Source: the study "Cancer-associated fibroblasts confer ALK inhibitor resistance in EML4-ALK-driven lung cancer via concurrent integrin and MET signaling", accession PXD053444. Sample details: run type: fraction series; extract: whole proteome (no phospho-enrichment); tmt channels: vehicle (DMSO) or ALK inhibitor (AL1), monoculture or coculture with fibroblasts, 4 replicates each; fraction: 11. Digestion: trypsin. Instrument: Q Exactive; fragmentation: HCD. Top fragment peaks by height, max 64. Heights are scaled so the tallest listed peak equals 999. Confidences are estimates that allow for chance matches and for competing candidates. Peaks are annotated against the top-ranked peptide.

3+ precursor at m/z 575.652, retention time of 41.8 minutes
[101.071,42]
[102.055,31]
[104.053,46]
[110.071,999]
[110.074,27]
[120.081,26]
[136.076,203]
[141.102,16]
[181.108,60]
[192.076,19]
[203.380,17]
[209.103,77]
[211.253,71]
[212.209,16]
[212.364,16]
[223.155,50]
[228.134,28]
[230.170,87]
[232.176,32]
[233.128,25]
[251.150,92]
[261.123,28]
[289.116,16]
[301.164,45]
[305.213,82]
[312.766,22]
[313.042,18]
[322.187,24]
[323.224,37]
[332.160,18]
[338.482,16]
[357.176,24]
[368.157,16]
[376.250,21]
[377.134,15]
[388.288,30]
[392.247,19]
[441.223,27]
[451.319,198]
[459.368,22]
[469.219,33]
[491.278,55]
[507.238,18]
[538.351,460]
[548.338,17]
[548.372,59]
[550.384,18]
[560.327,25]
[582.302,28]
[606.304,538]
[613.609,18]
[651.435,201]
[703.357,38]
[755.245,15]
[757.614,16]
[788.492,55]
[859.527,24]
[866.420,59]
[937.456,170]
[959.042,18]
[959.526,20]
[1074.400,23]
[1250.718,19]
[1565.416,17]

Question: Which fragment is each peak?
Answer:
ion	m/z
y1+ +K(tmtpro)	451.32
y2+ +S	538.35
y3+ +L	651.44
y4+ +H	788.49
y5+ +A	859.53
y7++ +PY	560.33
b1+ +(tmtpro)-A	376.25
b2+ +D	491.28
b3+ +D	606.30
b4+ +P	703.36
b5+ +Y	866.42
b6+ +A	937.46
internal AH-CO	181.11
internal AH	209.10
internal HL-CO	223.16
internal PY-CO	233.13
internal HL	251.15
internal PY	261.12
internal AHL	322.19
internal PYA	332.16
internal PYAH	469.22
internal PYAHL	582.30
immonium H	110.07
immonium Y	136.08
whole tag	305.21

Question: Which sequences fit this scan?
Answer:
1. (tmtpro)-ADDPYAHLSK(tmtpro) (confidence 99%)

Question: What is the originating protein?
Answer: ATP-binding cassette sub-family F member 1 (ABCF1, Q8NE71), residues 246 to 255.

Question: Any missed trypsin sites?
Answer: No missed cleavages.

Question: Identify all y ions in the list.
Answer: y1, y2, y3, y4, y5 and y7.

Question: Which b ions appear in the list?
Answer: b1, b2, b3, b4, b5 and b6.